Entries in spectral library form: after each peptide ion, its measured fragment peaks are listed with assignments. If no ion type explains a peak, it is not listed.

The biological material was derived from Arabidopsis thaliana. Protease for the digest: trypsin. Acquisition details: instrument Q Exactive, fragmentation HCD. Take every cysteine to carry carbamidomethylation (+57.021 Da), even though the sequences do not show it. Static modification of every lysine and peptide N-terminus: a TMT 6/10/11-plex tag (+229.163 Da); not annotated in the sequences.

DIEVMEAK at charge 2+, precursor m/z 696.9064
230.173	100	cleaved tag
345.201	59	b1
376.281	38	y1
430.292	10	a2
447.321	30	y2
458.288	15	b2
559.338	6	a3
576.364	11	y3
587.332	41	b3
686.402	24	b4
707.406	12	y4
806.474	10	y5
935.523	8	y6
946.498	9	b6
1017.528	5	b7
Certainty: very strong

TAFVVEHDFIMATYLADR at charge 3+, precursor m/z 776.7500
110.073	74	imm. H
120.082	16	imm. F
136.077	13	imm. Y
158.095	4	y1-NH3
175.121	32	y1
229.121	4	int VE
230.173	100	cleaved tag
253.096	20	int HD
263.108	4	int DF
267.113	8	int EH
331.222	4	b1
364.128	4	int EHD-H2O
382.145	7	int EHD
402.261	9	b2
474.278	4	y4
507.292	9	b7²⁺
521.340	8	a3
549.331	35	b3
555.802	5	b8-H2O²⁺
564.805	66	b8²⁺
620.408	6	a4
638.337	21	b9²⁺
648.401	52	b4
694.885	6	b10²⁺
738.390	10	y6
747.471	36	b5
809.429	17	y7
848.515	6	a6
876.514	44	b6
940.462	32	y8
1053.554	16	y9
1200.628	18	y10
1315.664	12	y11
Certainty: very strong

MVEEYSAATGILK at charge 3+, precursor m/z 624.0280
136.077	91	imm. Y
230.173	76	cleaved tag
376.281	100	y1
460.286	17	b2
489.367	91	y2
589.328	36	b3
602.451	17	y3
659.473	39	y4
718.374	80	b4
760.528	20	y5
881.438	29	b5
882.443	32	b5 isotope
950.465	26	b6-H2O
Certainty: very strong

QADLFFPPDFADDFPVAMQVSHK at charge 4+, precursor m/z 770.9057
120.082	100	imm. F
213.090	14	int PD
230.174	34	cleaved tag
358.234	15	b1
376.281	32	y1
513.344	12	y2
544.301	41	b3
600.378	32	y3
657.400	60	b4
658.395	30	b4 isotope
699.449	13	y4
804.454	62	b5
827.518	12	y5
951.525	12	b6
958.542	14	y6
1029.588	15	y7
Certainty: very strong